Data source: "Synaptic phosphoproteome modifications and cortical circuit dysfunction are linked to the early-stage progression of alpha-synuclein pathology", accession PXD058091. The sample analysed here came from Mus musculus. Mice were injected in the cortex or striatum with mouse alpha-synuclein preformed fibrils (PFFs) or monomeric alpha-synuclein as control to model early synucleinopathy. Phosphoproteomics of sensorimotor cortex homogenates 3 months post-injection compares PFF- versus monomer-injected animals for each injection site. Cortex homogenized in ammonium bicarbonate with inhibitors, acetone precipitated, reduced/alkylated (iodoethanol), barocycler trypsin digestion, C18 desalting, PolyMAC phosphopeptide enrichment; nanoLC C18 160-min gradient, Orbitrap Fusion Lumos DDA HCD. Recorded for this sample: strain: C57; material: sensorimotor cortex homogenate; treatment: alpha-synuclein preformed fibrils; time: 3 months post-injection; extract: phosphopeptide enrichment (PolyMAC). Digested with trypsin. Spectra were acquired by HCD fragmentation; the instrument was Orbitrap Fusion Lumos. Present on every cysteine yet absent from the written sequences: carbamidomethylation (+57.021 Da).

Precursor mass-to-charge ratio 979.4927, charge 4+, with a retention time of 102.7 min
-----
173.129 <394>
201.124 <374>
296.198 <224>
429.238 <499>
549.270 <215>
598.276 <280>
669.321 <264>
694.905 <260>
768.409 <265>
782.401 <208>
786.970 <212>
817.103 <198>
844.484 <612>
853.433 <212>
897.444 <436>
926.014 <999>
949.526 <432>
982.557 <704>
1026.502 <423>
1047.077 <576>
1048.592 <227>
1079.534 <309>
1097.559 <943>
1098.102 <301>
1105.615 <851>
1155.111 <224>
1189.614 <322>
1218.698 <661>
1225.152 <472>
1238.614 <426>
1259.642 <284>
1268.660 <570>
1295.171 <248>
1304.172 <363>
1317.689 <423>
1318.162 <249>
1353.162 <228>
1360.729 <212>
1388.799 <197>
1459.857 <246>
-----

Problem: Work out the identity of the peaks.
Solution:
949.526: y_8
1048.592: y_9
1105.615: y_10
1218.698: y_11
1388.799: y_13
694.905: y_13++
1459.857: y_14
786.970: y_15++
844.484: y_16++
926.014: y_17++
982.557: y_18++
1047.077: y_19++
1155.111: y_21++
1238.614: y_22++
1353.162: y_25++
201.124: b_2
429.238: b_4
768.409: b_7
1026.502: b_9
1189.614: y_22-H3PO4++
1225.152: y_23-H3PO4++
1268.660: y_24-H3PO4++
1304.172: y_25-H3PO4++
1360.729: y_26-H3PO4++
296.198: b_3-H2O
1079.534: b_10-H2O
173.129: a_2
598.276: internal PELEE

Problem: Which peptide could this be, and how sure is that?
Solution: VTLDPELEEALASAS[+79.9663]DTELYDLAAVLGVHNLLNNPK (confidence 95%)

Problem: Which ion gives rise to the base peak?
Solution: You are looking at y_17++ at m/z 926.014, which corresponds to the last 17 residues (YDLAAVLGVHNLLNNPK), charge 2+.

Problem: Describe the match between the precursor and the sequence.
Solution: Compared with the calculated m/z (979.4882), the error amounts to +4.6 ppm.

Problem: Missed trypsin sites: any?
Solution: None were missed.